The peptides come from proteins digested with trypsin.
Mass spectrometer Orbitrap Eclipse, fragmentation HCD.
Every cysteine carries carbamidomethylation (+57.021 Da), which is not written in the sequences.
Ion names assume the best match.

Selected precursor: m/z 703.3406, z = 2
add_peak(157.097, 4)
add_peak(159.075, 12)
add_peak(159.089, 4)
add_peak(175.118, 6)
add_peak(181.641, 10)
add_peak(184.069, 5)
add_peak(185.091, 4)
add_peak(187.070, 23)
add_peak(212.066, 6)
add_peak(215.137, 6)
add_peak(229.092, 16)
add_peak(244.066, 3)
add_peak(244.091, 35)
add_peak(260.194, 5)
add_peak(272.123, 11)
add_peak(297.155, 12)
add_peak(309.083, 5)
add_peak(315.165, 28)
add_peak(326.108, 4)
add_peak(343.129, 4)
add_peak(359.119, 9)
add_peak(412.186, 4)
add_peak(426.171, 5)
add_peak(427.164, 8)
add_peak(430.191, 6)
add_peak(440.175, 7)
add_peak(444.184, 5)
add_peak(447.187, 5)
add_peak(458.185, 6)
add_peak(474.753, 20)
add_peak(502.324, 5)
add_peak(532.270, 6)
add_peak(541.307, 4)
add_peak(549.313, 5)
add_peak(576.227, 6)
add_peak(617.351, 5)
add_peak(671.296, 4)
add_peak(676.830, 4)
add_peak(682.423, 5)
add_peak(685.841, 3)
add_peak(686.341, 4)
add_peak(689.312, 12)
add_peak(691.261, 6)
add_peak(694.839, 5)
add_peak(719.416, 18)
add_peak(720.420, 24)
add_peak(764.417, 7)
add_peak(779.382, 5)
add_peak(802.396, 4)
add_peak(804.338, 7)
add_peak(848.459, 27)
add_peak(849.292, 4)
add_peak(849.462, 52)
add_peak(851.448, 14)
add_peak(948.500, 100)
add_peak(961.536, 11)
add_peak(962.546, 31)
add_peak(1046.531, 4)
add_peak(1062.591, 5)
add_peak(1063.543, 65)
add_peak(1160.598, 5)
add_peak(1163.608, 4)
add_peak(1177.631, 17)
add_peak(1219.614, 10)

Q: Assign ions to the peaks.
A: 948.500 = y8+, 1063.543 = y9+, 244.091 = b3+, 187.070 = b2+, 474.753 = y8++, 851.448 = y7+, 159.075 = a2+, 689.312 = PSFDEI internal, 272.123 = GVD internal, 1219.614 = y11+, 440.175 = b5-H2O+, 764.417 = y6+, 532.270 = y9++, 458.185 = b5+, 576.227 = PSFDE internal, 430.191 = a5+, 617.351 = y5+, 694.839 = p-NH3++, 447.187 = DPSF internal, 260.194 = y2+, 502.324 = y4+, 157.097 = GV internal, 185.091 = PS internal

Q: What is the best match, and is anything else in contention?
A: GEGVDPSFDEIIK (90%)